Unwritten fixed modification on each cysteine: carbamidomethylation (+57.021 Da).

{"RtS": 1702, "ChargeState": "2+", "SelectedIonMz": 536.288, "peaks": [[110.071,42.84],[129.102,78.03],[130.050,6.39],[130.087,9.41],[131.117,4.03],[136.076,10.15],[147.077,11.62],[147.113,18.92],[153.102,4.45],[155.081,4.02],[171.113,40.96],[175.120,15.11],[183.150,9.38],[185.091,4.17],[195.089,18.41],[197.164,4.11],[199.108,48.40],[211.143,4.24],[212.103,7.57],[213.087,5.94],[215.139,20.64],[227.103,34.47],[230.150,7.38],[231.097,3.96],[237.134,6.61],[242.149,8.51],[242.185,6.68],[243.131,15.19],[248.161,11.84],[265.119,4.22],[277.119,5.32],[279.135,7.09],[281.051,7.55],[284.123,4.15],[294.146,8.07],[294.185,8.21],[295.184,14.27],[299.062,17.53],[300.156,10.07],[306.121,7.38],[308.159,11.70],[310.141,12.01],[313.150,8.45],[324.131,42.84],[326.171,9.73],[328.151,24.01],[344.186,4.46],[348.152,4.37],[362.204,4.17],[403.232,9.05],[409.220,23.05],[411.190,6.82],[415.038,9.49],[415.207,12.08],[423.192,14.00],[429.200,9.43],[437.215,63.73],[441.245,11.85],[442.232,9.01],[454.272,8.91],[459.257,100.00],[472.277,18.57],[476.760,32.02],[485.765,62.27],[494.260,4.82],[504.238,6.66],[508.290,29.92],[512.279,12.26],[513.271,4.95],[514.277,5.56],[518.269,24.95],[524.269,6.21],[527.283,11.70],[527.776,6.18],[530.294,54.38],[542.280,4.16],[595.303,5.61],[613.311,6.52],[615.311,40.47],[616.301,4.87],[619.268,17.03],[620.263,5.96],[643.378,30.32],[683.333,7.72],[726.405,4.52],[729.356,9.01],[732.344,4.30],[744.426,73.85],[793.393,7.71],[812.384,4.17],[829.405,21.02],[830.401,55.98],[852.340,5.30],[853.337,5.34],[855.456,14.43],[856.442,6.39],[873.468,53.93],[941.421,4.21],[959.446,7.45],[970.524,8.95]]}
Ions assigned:
y1 +K: 147.11
y2 +T: 248.16
y3 +N: 362.20
y4 +P: 459.26
y5 +A: 530.29
y6 +L: 643.38
y7 +T: 744.43
y8 +E: 873.47
y9 +P: 970.52
y9^2+: 485.77
b2 +TP: 199.11
b3 +E: 328.15
b4 +T: 429.20
b5 +L: 542.28
y1-H2O: 129.10
y1-NH3: 130.09
y2-H2O: 230.15
y4-H2O: 441.25
y4-NH3: 442.23
y5-H2O: 512.28
y5-NH3: 513.27
y8-H2O: 855.46
y8-NH3: 856.44
y9-H2O^2+: 476.76
b3-H2O: 310.14
b4-H2O: 411.19
b5-H2O: 524.27
b6-H2O: 595.30
a2: 171.11
a3: 300.16
precursor-H2O^2+: 527.28
precursor-NH3^2+: 527.78
int. PN: 212.10
int. ET-H2O: 213.09
int. TL: 215.14
int. PE: 227.10
int. ET: 231.10
int. PNT: 313.15
Top candidate: TPETLAPNTK (confident)
Modifications: none
Molecular formula: C46H78N12O17
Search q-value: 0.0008
Neutral mass: 1070.561 Da
Order taken from the database: none

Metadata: The sample was taken from Danio rerio. Conditions of this sample: material: gut; genotype: wild type. The proteins were cleaved with trypsin. The instrument was Orbitrap Exploris 480, and the fragmentation method was HCD.